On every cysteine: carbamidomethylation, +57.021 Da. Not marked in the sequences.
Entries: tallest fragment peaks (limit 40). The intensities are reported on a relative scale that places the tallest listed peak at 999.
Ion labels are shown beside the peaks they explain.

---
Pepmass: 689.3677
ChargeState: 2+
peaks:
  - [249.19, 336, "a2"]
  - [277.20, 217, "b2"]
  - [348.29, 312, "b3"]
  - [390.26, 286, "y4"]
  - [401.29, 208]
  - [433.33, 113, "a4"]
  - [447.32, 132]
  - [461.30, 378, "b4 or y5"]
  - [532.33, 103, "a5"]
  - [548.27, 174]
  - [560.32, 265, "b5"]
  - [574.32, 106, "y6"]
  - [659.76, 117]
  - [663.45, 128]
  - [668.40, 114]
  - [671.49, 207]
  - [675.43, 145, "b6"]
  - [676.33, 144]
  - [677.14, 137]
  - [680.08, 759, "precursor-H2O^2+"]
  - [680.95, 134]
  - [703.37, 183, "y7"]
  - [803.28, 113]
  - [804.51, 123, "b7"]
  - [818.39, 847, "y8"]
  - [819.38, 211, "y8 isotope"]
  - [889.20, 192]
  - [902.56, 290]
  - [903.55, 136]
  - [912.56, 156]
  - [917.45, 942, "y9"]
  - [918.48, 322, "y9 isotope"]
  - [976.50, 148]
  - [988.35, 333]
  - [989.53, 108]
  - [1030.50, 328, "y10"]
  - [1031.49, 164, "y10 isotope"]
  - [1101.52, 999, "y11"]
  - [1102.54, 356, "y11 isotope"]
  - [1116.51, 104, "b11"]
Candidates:
1) YIALVDELAGADK, 0.99
PTMs: none | Calculated mass: 1376.7187 Da | Mass error: +1.5 ppm | Intensity explained: 72% | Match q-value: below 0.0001 | Precursor neutral mass: 1376.721 Da

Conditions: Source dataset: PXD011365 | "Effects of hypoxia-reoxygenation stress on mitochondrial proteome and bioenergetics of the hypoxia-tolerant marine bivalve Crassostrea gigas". The analysed material came from Magallana gigas. Sample conditions: material: gill mitochondria; extract: phosphoprotein-enriched mitochondrial proteins. Cleaved with trypsin. Fragment m/z values are accurate only to about 0.5.